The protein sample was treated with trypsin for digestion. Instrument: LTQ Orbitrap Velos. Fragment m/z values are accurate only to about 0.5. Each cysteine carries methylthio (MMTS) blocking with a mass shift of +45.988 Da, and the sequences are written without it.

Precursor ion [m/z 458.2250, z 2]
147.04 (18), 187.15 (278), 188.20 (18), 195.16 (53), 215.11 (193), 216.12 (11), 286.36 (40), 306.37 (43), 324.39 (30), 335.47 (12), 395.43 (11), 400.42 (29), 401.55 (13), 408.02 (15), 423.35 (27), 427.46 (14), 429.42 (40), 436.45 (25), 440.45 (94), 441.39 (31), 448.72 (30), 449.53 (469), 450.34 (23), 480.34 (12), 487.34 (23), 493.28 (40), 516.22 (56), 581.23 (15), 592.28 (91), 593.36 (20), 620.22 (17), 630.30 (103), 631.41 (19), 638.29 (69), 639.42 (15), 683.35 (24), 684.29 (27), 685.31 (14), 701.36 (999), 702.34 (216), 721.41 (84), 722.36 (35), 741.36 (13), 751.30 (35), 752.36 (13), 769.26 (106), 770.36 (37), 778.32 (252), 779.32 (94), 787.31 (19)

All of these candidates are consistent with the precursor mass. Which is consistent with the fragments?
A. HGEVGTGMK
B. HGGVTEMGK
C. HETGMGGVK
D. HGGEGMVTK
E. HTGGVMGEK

A, sequence HGEVGTGMK.

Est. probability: 90%
Labelled peaks: b2+ (195.16), b4+ (423.35), prec-H2O++ (449.53), y5+ (493.28), y6+ (592.28), y6+ isotope (593.36), b7+ (638.29), b7+ isotope (639.42), y7+ (721.41), y7+ isotope (722.36), b8-H2O+ (751.30), b8-H2O+ isotope (752.36), b8+ (769.26), b8+ isotope (770.36), y8+ (778.32), y8+ isotope (779.32)